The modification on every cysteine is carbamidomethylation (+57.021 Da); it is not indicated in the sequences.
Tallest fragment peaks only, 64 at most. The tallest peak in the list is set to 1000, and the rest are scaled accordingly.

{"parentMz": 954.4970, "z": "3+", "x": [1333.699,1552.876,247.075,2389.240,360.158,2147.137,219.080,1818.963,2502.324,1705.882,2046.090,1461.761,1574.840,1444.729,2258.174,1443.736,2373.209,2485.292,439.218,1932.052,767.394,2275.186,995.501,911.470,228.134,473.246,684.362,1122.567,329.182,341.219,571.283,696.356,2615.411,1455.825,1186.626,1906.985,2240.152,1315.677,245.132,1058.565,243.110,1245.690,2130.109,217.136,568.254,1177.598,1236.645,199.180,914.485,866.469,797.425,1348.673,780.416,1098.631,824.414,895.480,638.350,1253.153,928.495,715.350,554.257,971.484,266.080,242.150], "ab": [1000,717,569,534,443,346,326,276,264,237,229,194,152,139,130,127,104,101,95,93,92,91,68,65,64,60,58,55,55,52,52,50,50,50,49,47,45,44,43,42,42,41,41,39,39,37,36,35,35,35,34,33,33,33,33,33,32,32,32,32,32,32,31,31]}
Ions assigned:
y3	439.218
y5	696.356
y6	767.394
y7	866.469
y8	995.501
y10	1236.645
y11	1333.699
y12	1461.761
y13	1574.840
y14	1705.882
y15	1818.963
y16	1932.052
y17	2046.090
y18	2147.137
y19	2275.186
y20	2389.240
y21	2502.324
y22	2615.411
b2	247.075
b3	360.158
b4	473.246
b6	715.350
y11-H2O	1315.677
y12-H2O	1443.736
y12-NH3	1444.729
y18-NH3	2130.109
y19-NH3	2258.174
y21-NH3	2485.292
a2	219.080
int ML-CO	217.136
int LN	228.134
int LQ	242.150
int NQ	243.110
int ML	245.132
int TNL	329.182
int LLN	341.219
int PLQEVA	638.350
Potential peptides:
* DMLLNQTNLLMLQPLQEVAKEYEK	confident
Precursor error: -0.8 ppm | Explained intensity: 77% | Backbone bonds with an ion: 18 of 23 | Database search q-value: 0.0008 | Species: Nematostella vectensis | Observed mass: 2860.469 Da | Residues whose order the peaks leave open: D1-M2, L15-Q16, K20-E21, Y22-K24

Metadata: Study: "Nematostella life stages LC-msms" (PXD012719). This one is from Nematostella vectensis. The protease here was trypsin. Instrument for these spectra: Q Exactive. Fragment peaks have been charge-reduced to 1+ wherever their charge could be determined.